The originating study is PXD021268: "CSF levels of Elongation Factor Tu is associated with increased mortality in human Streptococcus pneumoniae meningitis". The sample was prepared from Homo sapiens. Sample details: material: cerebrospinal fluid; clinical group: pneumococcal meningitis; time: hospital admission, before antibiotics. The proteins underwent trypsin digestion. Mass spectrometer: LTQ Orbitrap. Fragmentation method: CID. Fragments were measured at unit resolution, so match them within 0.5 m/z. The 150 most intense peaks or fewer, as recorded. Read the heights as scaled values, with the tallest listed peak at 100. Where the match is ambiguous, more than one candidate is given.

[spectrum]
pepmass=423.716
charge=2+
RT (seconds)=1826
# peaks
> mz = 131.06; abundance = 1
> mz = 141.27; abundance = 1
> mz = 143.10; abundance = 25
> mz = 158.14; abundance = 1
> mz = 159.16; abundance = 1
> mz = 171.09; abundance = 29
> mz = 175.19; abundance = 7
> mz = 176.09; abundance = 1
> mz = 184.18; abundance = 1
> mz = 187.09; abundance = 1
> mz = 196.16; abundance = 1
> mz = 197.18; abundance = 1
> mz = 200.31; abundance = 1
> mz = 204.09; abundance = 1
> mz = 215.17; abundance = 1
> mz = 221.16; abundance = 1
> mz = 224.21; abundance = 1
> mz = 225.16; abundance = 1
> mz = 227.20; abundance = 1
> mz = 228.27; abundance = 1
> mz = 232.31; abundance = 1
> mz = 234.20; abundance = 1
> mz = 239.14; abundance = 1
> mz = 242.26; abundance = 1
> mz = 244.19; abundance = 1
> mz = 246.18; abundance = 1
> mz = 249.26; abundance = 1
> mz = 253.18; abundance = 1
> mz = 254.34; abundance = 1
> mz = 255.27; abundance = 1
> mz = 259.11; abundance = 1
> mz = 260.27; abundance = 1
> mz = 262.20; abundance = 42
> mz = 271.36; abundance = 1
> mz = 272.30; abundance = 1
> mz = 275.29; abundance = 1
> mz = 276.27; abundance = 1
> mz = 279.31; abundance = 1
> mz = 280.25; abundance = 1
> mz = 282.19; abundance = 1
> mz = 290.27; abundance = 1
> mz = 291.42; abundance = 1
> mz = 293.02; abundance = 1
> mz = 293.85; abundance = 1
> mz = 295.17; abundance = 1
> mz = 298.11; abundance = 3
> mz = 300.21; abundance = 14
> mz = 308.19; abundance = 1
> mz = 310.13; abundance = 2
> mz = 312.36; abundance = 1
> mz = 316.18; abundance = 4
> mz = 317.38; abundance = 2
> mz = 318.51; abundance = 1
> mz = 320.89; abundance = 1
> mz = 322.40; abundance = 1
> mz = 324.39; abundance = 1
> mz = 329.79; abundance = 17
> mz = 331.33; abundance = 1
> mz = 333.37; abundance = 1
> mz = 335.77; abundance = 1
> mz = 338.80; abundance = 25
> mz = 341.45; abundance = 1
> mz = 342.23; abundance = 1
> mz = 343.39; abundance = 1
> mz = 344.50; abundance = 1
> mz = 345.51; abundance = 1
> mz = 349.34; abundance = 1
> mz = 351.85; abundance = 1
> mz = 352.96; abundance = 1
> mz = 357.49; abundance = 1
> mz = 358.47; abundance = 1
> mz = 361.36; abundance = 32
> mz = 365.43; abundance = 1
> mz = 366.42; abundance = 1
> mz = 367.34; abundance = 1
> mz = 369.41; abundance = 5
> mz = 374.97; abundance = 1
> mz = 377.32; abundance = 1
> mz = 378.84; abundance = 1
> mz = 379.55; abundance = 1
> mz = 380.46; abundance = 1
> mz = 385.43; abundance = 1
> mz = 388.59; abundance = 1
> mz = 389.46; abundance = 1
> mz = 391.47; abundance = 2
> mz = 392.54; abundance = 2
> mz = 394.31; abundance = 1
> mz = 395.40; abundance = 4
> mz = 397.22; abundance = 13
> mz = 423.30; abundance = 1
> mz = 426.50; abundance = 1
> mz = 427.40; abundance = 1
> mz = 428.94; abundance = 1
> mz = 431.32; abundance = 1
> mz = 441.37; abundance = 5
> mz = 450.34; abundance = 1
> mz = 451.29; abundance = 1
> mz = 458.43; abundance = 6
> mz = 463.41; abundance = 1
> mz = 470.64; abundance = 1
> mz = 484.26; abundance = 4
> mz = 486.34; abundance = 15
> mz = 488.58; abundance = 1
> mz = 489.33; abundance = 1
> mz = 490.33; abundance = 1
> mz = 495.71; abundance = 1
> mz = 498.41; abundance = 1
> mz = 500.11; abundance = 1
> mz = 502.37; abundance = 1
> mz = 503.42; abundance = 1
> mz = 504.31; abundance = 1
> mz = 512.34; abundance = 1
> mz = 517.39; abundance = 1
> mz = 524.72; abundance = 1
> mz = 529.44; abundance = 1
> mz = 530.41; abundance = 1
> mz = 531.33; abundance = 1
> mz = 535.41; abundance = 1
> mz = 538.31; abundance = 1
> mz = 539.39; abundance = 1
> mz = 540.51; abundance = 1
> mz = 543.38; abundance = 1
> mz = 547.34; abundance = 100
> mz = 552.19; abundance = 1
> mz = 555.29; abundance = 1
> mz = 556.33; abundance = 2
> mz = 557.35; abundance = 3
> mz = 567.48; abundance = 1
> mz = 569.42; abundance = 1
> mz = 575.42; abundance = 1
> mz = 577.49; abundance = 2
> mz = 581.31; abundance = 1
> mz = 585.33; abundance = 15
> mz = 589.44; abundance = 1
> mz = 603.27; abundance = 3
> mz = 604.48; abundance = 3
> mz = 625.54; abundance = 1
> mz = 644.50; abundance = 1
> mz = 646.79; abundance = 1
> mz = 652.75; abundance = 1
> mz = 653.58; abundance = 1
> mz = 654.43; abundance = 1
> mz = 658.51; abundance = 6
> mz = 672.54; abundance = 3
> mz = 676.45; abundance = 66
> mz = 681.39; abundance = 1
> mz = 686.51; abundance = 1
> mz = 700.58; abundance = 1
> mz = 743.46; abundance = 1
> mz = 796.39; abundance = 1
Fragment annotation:
a2 143.10
b2 171.09
y2 175.19
y3 262.20
b3 300.21
y4 361.36
b4 486.34
y5 547.34
a5 557.35
b5 585.33
y6-H2O 658.51
b6 672.54
y6 676.45
Ranking:
- GLEWVSGV: weak
- AVEKM(+15.99)PR: very weak
The fragments do not clearly separate these candidates.
Measured neutral mass: 845.417 Da